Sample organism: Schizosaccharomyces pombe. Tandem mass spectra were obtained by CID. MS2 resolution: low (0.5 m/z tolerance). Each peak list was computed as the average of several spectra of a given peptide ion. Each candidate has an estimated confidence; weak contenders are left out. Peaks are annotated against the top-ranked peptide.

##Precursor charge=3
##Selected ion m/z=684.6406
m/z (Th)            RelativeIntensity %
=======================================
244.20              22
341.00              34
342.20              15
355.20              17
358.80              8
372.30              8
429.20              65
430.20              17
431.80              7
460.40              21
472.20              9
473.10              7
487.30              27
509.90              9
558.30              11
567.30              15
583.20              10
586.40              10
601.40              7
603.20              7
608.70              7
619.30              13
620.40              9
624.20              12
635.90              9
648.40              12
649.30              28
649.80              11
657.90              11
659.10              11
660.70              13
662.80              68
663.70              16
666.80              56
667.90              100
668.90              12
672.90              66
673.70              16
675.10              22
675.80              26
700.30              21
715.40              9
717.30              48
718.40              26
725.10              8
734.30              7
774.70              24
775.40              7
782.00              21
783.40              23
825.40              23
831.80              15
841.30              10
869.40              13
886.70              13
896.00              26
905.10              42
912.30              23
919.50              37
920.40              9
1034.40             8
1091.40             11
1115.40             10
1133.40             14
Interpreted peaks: 244.20 = y2, 372.30 = y3, 487.30 = y4, 586.40 = y5, 715.40 = y6, 431.80 = y7^2, 919.50 = y8, 509.90 = y9^2, 624.20 = y11^2, 667.90 = y12^2, 717.30 = y13^2, 782.00 = y14^2, 825.40 = y15^2, 619.30 = b6, 1034.40 = b10, 1133.40 = b11, 734.30 = b14^2, 783.40 = b15^2, 905.10 = b17^2, 355.20 = y3-NH3, 472.20 = b5-H2O, 601.40 = b6-H2O, 700.30 = b7-H2O, 725.10 = b14-H2O^2, 896.00 = b17-H2O^2
Proposed sequence: EVSSSEVSDNVGM[+15.9949]EVDQPK
Certainty: 0.99
Other candidates: none
Modified residues: oxidation on M13; Formula: C82H134N22O37S; Monoisotopic mass: 2050.9001 Da; Matched intensity: 41%; Order not fixed by the main ion series: E1-S4, D9-N10, P18-K19